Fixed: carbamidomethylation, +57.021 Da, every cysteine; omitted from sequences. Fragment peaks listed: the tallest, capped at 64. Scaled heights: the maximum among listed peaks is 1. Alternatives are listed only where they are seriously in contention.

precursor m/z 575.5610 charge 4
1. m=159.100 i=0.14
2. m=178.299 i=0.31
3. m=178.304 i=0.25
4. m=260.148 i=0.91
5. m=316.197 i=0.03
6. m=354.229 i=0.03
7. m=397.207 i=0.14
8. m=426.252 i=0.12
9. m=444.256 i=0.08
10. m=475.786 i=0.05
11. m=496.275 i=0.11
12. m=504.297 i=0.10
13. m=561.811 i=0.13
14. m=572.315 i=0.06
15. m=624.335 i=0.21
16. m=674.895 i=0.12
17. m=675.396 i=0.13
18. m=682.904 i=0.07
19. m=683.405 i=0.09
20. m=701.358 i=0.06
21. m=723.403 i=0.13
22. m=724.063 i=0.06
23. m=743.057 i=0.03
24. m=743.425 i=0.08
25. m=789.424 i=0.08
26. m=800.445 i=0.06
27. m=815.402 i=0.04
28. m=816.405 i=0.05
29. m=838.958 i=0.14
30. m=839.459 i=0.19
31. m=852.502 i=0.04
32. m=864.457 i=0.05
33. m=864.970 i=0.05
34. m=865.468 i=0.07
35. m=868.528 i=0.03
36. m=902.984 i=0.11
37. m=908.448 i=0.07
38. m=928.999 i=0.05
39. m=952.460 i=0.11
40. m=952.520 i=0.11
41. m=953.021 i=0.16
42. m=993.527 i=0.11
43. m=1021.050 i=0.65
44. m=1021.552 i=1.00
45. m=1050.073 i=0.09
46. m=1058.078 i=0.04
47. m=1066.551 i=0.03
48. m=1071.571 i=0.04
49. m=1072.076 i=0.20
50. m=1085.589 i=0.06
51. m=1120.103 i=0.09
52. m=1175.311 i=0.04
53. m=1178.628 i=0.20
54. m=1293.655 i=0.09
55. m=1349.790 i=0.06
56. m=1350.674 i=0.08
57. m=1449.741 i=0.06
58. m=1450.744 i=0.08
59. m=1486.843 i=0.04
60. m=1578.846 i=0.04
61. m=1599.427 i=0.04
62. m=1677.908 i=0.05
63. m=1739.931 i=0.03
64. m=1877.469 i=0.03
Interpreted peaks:
* 159.100 = z1
* 260.148 = z2
* 397.207 = z3
* 496.275 = z4
* 624.335 = z5
* 723.403 = z6
* 426.252 = z7++
* 475.786 = z8++
* 504.297 = z9++
* 561.811 = z10++
* 674.895 = z12++
* 743.425 = z13++
* 800.445 = z14++
* 864.970 = z15++
* 928.999 = z16++
* 316.197 = c3
* 444.256 = c4
* 572.315 = c5
* 701.358 = c6
* 815.402 = c7
* 952.460 = c8
* 1178.628 = c10
* 1293.655 = c11
* 1350.674 = c12
* 1449.741 = c13
* 789.424 = c14++
* 838.958 = c15++
* 902.984 = c16++
* 952.520 = c17++
* 1021.050 = c18++
* 1071.571 = c19++
* 852.502 = z7+H
* 1349.790 = z12+H
* 1486.843 = z13+H
* 675.396 = z12++ 13C
* 839.459 = c15++ 13C
* 865.468 = z15++ 13C
* 953.021 = c17++ 13C
* 1021.552 = c18++ 13C
* 1450.744 = c13 13C
Peptide: NALQQENHIIDGVKVQVHTR [0.99]
PTMs: none
Molecular formula: C98H163N33O31
Error: -1.9 ppm
Explained intensity: 76%
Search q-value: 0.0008
Protein: SRA stem-loop-interacting RNA-binding protein, mitochondrial (SLIRP, Q9GZT3)
Residues: 75-94

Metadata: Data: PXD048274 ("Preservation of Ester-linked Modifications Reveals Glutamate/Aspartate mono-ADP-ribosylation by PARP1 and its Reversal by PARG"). Source organism: Homo sapiens. Conditions of this sample: strain: U2OS; material: cells; genotype: HPF1 knockout; treatment: hydrogen peroxide; dose: 2 mM; time: 10 min; extract: nuclear soluble fraction, mono-ADP-ribose peptide enrichment. Digestion was done with trypsin. For these measurements the instrument was Orbitrap Fusion Lumos and fragmentation was done by ETD.